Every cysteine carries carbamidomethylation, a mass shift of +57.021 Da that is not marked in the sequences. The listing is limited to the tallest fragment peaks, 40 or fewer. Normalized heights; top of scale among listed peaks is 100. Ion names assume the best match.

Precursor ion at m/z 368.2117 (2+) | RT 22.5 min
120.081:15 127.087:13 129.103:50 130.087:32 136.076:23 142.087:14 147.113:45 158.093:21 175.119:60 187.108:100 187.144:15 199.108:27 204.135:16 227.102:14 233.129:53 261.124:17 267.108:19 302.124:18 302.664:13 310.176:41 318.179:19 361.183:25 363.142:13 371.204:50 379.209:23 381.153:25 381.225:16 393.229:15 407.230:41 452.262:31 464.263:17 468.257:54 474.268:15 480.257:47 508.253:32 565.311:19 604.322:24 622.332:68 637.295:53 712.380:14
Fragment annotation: y6 = 622.332, y1 = 175.119, y6-H2O = 604.322, y1-NH3 = 158.093, y5 = 565.311, y4 = 464.263, y3 = 393.229, immonium F = 120.081, y6-H2O^2 = 302.664
Matches: {"IGTAFAR": "almost certain, 99%"}
PTMs: none | Elemental formula: C33H54N10O9 | Share of listed intensity explained: 21% | Cleavages seen: 5 of 6 | Neutral mass: 734.409 Da | Order not fixed by the main ion series: F5-A6

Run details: Organism of origin: Moorella thermoacetica ATCC 39073. Proteolysis was carried out with trypsin. Fragmentation by HCD; spectra measured on Orbitrap Fusion Lumos.